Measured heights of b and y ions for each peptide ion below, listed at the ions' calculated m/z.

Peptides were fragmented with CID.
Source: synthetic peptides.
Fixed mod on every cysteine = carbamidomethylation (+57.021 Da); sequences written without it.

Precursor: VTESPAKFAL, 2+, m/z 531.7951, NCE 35
201.123/0.27 <b2>
203.139/0.10 <y2>
323.700/0.12 <y6^2>
330.166/0.08 <b3>
350.207/0.22 <y3>
357.195/0.04 <b7^2>
367.216/0.04 <y7^2>
417.198/0.43 <b4>
430.729/0.24 <b8^2>
431.737/0.12 <y8^2>
466.248/0.78 <b9^2>
478.302/0.08 <y4>
482.261/0.14 <y9^2>
514.251/0.39 <b5>
549.340/0.08 <y5>
585.288/0.08 <b6>
646.392/0.73 <y6>
713.383/0.27 <b7>
733.424/0.47 <y7>
860.451/0.29 <b8>
862.467/0.61 <y8>
931.488/1.00 <b9>
963.515/0.04 <y9>

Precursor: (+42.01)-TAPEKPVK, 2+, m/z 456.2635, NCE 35
147.113/0.04 <y1>
343.234/0.07 <y3>
349.216/1.00 <y6^2>
384.734/0.73 <y7^2>
471.329/0.10 <y4>
569.293/0.02 <b5>
600.372/0.07 <y5>
697.424/0.47 <y6>
765.414/0.04 <b7>
768.461/0.05 <y7>

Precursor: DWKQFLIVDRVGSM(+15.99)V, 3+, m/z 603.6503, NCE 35
265.122/0.06 <y2>
302.114/0.02 <b2>
352.154/0.16 <y3>
353.171/0.04 <b5^2>
390.189/0.04 <y7^2>
409.175/0.19 <y4>
439.724/0.24 <y8^2>
466.255/0.20 <b7^2>
496.266/0.13 <y9^2>
508.244/0.17 <y5>
515.790/0.18 <b8^2>
552.808/0.08 <y10^2>
558.267/0.67 <b4>
573.303/0.11 <b9^2>
626.342/0.02 <y11^2>
651.354/0.32 <b10^2>
664.345/0.06 <y6>
690.371/0.02 <y12^2>
700.888/0.67 <b11^2>
705.336/0.04 <b5>
729.399/0.94 <b12^2>
754.419/0.04 <y13^2>
772.915/0.19 <b13^2>
779.372/0.26 <y7>
818.420/0.15 <b6>
846.432/1.00 <b14^2>
847.458/0.34 <y14^2>
878.440/0.21 <y8>
931.504/0.15 <b7>
991.524/0.06 <y9>

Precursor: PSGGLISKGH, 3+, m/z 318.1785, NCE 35
156.077/0.02 <y1>
185.092/0.03 <b2>
213.098/0.05 <y2>
214.616/0.07 <y4^2>
271.158/0.08 <y5^2>
299.135/0.03 <b4>
341.193/0.04 <y3>
356.211/0.03 <y7^2>
384.722/0.18 <y8^2>
412.219/0.27 <b5>
428.225/1.00 <y4>
525.303/0.02 <b6>
541.309/0.06 <y5>

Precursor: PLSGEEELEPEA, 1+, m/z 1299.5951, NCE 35
484.240/0.03 <b5>
613.283/0.06 <b6>
687.320/0.02 <y6>
742.325/0.10 <b7>
855.409/0.14 <b8>
984.452/1.00 <b9>
1081.505/0.02 <b10>
1210.547/0.11 <b11>